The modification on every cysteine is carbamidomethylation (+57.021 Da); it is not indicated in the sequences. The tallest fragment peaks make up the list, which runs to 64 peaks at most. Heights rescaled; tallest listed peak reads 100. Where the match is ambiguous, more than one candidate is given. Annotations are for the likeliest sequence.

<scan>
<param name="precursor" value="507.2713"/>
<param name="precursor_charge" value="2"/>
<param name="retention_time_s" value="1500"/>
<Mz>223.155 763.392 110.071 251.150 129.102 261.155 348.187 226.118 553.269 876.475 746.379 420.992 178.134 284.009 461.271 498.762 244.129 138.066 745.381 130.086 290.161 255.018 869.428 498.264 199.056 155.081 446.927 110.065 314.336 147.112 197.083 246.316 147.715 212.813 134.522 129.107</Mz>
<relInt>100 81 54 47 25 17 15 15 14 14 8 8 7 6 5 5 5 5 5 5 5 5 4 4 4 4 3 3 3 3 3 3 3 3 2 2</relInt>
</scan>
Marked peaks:
| m/z | ion |
|---|---|
| 147.112 | y1 |
| 261.155 | y2 |
| 348.187 | y3 |
| 461.271 | y4 |
| 763.392 | y7 |
| 876.475 | y8 |
| 251.150 | b2 |
| 553.269 | b5 |
| 129.102 | y1-H2O |
| 130.086 | y1-NH3 |
| 244.129 | y2-NH3 |
| 745.381 | y7-H2O |
| 223.155 | a2 |
| 498.264 | prec-H2O^2 |
| 498.762 | prec-NH3^2 |
| 110.071 | imm H |
ID: HISTNLSNK
Posterior probability: 0.99
Other contenders: -
Intensity explained: 81%; Bond coverage: 6 of 8; Source protein: RCC1 and BTB domain-containing protein 2 (RCBTB2, O95199); Protein's organism: Homo sapiens

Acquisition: Species: Homo sapiens. Spectra were acquired by HCD fragmentation.